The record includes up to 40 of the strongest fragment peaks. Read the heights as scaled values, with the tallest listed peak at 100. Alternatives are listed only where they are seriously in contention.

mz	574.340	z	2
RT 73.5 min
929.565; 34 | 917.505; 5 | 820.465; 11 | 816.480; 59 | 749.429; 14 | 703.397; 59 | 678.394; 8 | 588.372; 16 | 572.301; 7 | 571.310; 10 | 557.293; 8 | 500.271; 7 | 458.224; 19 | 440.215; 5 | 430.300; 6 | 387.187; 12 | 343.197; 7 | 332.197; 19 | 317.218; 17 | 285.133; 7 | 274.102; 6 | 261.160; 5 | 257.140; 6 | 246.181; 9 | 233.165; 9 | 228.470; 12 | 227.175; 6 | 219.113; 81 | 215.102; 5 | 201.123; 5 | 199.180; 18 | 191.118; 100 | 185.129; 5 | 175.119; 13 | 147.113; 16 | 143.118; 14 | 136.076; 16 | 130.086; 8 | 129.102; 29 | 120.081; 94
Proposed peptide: AFLLDSALAVK, confident
Mods: none; Elemental formula: C54H90N12O15; Bond coverage: 8 of 10; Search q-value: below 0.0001; Protein's organism: Homo sapiens
Annotated peaks:
- 191.118: a2+
- 120.081: immonium F
- 219.113: b2+
- 703.397: y7+
- 816.480: y8+
- 929.565: y9+
- 129.102: y1-H2O+
- 332.197: b3+
- 199.180: int(LL-CO)
- 317.218: y3+
- 588.372: y6+
- 147.113: y1+
- 387.187: int(LDSA)
- 233.165: int(FL-CO)
- 246.181: y2+
- 130.086: y1-NH3+
- 343.197: y7-H2O++
- 430.300: y4+
- 227.175: int(LL)
- 274.102: int(DSA)
- 261.160: int(FL)
- 185.129: int(AL)

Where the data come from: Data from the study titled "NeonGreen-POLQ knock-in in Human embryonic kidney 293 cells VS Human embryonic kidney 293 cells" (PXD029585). Biological source: Homo sapiens. Sample conditions: strain: HEK-293T; material: nuclear extract; extract: mNeonGreen-Trap immunoprecipitation. The sample was digested using trypsin. Run on Orbitrap Exploris 480, fragmented with HCD.